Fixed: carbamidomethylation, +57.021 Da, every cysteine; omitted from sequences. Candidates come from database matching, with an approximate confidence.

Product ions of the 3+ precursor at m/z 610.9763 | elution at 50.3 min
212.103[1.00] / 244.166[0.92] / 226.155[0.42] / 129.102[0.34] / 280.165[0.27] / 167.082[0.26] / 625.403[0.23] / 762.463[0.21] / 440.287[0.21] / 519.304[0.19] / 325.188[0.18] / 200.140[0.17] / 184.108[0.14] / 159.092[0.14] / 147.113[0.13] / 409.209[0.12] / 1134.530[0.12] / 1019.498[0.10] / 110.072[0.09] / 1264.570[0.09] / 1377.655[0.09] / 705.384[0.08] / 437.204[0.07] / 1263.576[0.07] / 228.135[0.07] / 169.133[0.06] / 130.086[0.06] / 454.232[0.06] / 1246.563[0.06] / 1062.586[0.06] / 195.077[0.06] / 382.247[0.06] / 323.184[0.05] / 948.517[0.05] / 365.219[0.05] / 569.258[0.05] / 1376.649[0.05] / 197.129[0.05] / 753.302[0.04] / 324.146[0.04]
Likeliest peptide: PNIEDAENWHGKPVPK 99%
Formula: C82H123N23O25
Monoisotopic mass: 1829.9060 Da
Precursor mass error: +0.6 ppm
Share of listed intensity explained: 75%
Protein match: Transketolase-like protein 2 (TKTL2, Q9H0I9)
Order not shown by the fragments: P1-N2, A6-E7, N8-W9, G11-K12, P13-V14
Peak annotations: 212.103 (b2), 244.166 (y2), 226.155 (y2-H2O), 129.102 (y1-H2O), 625.403 (y6), 762.463 (y7), 440.287 (y4), 325.188 (b3), 200.140 (int. NI-CO), 184.108 (a2), 159.092 (W immonium), 147.113 (y1), 110.072 (H immonium), 437.204 (b4-NH3), 228.135 (int. NI), 169.133 (int. PV-CO), 130.086 (y1-NH3), 454.232 (b4), 1062.586 (y9), 195.077 (b2-NH3), 382.247 (int. GKPV), 323.184 (int. HGK), 569.258 (b5), 197.129 (int. PV), 324.146 (int. WH)

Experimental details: Species: Homo sapiens. Fragmentation was done with HCD.